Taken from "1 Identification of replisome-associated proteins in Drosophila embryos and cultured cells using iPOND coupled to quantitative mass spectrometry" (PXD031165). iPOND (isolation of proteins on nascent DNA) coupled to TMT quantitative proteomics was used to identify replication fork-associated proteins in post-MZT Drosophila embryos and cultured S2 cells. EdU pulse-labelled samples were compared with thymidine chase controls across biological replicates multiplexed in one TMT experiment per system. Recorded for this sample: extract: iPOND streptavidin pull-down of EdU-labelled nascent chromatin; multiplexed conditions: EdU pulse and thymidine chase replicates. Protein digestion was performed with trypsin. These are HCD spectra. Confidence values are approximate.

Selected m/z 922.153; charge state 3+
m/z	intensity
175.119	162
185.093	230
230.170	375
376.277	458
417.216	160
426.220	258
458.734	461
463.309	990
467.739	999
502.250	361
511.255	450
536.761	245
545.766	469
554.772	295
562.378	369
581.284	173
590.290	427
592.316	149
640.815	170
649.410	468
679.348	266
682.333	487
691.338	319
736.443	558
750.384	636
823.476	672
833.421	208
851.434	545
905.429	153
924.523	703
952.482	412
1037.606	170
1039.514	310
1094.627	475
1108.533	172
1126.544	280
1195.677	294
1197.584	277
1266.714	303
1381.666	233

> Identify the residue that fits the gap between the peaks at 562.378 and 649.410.
With a residue mass of 87.032, serine (S) matches the gap of 87.032.

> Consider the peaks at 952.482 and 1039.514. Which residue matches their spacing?
That is a gap of 87.032, so it matches serine (S) (residue mass 87.032).

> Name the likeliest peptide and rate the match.
(+229.16)-SSTSSATTSSATTVATGLTSSSVSK(+229.16)
Confidence in the match: 99%

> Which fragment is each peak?
376.28 -> y1; 463.31 -> y2; 562.38 -> y3; 649.41 -> y4; 736.44 -> y5; 823.48 -> y6; 924.52 -> y7; 1037.61 -> y8; 1094.63 -> y9; 1195.68 -> y10; 1266.71 -> y11; 592.32 -> b4; 679.35 -> b5; 750.38 -> b6; 851.43 -> b7; 952.48 -> b8; 1039.51 -> b9; 1126.54 -> b10; 1197.58 -> b11; 833.42 -> b7-H2O; 1108.53 -> b10-H2O; 1381.67 -> b13-H2O; 230.17 -> intact tag

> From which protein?
CIN85 and CD2AP related, isoform J (cindr, A0A0B4KI34), residues 517 to 541.